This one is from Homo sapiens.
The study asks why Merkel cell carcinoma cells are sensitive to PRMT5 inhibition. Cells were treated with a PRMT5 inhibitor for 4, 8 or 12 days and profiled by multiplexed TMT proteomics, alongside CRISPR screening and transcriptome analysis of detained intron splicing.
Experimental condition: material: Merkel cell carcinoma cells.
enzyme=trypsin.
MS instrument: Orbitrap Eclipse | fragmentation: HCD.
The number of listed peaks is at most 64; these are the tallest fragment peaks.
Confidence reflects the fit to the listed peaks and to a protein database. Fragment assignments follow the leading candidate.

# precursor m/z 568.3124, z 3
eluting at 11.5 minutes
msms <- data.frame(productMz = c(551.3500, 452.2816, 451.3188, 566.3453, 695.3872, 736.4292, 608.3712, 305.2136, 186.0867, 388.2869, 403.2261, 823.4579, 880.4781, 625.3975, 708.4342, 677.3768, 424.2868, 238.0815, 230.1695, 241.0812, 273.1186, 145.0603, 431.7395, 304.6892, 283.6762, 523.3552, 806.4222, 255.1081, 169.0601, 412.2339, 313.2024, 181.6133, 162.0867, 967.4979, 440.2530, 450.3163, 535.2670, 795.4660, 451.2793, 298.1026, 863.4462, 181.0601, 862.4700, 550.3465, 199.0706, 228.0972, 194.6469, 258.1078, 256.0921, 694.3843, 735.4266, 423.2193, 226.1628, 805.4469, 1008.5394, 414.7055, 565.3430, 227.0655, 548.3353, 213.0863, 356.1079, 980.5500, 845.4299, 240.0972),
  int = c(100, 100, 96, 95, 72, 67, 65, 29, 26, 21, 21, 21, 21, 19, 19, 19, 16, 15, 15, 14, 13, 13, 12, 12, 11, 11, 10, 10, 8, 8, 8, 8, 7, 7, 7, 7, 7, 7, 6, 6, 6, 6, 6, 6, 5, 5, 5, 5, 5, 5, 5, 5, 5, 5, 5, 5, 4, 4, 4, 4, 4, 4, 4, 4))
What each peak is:
mz,ion
145.06,internal SG
186.09,internal GQ
226.16,y1++
240.10,internal QE-H2O
255.11,internal GQS-H2O
258.11,internal QE
273.12,internal GQS
283.68,y2++
305.21,whole tag
424.29,a1
451.32,y1
452.28,b1
523.36,a2
548.34,y2-H2O
551.35,b2
566.35,y2
608.37,b3
677.38,y3-H2O
695.39,y3
708.43,a4
736.43,b4
795.47,a5
805.45,b5-H2O
823.46,b5
862.47,b6-H2O
880.48,b6
967.50,y6
980.55,a7
1008.54,b7
Leading candidate: [TMTpro]-FVGQSGQEDK[TMTpro] (99%)
Modifications: a TMTpro tag on the N-terminus and a TMTpro tag on K10
Formula: C62[13C]14H121N15[15N]4O24
Calculated monoisotopic mass: 1701.9183 Da
Mass error: -1.7 ppm
Bonds covered: 9 of 9
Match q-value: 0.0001
Observed mass: 1701.915 Da
Order not fixed by the main ion series: none